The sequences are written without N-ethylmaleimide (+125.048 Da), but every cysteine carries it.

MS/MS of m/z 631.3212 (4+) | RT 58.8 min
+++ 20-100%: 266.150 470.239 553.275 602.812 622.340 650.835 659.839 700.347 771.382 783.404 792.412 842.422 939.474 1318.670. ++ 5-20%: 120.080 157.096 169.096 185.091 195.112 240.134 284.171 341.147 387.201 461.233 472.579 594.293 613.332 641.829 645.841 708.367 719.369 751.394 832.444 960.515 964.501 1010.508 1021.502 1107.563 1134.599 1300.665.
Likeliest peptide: SPSSPVIDHTPSIPPAPAAFPGDHK, near certain, 99%
PTMs: none; Theoretical neutral mass: 2521.2601 Da; Precursor mass error: -1.8 ppm; Explained intensity: 83%; Bond coverage: 11 of 24; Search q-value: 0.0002; Measured neutral mass: 2521.256 Da
Peak identities: 284.17 = y2 | 553.28 = y5 | 700.35 = y6 | 771.38 = y7 | 842.42 = y8 | 939.47 = y9 | 470.24 = y9 2+ | 1010.51 = y10 | 1107.56 = y11 | 602.81 = y12 2+ | 751.39 = y15 2+ | 185.09 = b2 | 1021.50 = b10 | 1318.67 = b13 | 659.84 = b13 2+ | 708.37 = b14 2+ | 792.41 = b16 2+ | 461.23 = y9-H2O 2+ | 341.15 = b4-H2O | 594.29 = b12-H2O 2+ | 1300.67 = b13-H2O | 650.84 = b13-H2O 2+ | 157.10 = a2 | 169.10 = int. PA | 195.11 = int. PP | 240.13 = int. APA | 266.15 = int. PPA | 120.08 = Imm-F

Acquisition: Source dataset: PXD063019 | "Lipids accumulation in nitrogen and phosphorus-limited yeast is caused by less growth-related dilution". The study's record names Yarrowia lipolytica and Rhodotorula toruloides. The enzyme used for digestion was trypsin. Method used for fragmentation: HCD.